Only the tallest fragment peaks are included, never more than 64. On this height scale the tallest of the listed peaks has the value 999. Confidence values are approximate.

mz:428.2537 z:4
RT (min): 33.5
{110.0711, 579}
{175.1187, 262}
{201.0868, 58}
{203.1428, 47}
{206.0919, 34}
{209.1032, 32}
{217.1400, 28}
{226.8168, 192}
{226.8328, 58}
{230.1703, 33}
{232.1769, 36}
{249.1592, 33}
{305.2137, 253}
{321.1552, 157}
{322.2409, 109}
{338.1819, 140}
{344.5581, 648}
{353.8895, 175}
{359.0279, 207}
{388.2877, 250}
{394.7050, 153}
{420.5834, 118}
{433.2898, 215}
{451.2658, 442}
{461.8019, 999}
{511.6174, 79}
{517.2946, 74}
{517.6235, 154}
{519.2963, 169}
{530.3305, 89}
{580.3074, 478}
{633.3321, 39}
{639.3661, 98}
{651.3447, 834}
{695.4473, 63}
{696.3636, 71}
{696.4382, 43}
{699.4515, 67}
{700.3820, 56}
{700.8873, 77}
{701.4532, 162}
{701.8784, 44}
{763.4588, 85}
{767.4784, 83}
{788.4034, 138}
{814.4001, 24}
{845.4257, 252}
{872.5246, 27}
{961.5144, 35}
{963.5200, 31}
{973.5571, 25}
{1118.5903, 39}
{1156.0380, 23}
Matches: {"(+304.21)-QK(+304.21)GHAELYR": 0.99}
PTMs: a TMTpro tag on the N-terminus and a TMTpro tag on K2 | Calculated monoisotopic mass: 1708.9870 Da | Matched intensity: 64% | Backbone bonds with an ion: 8 of 8 | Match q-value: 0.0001 | Precursor neutral mass: 1708.986 Da | Order not shown by the fragments: none
Fragment ions:
461.8019 b3 2+
651.3447 y5
110.0711 Imm-H
580.3074 y4
451.2658 y3
175.1187 y1
305.2137 tag ion
845.4257 y7
433.2898 b2 2+
353.8895 b4 3+
321.1552 y2-NH3
394.7050 y6 2+
338.1819 y2
788.4034 y6
420.5834 b6 3+
639.3661 y8 2+
530.3305 b4 2+
201.0868 int(AE)
633.3321 y5-H2O
209.1032 int(HA)

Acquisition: Protein cleavage by trypsin. Instrument | Orbitrap Fusion Lumos.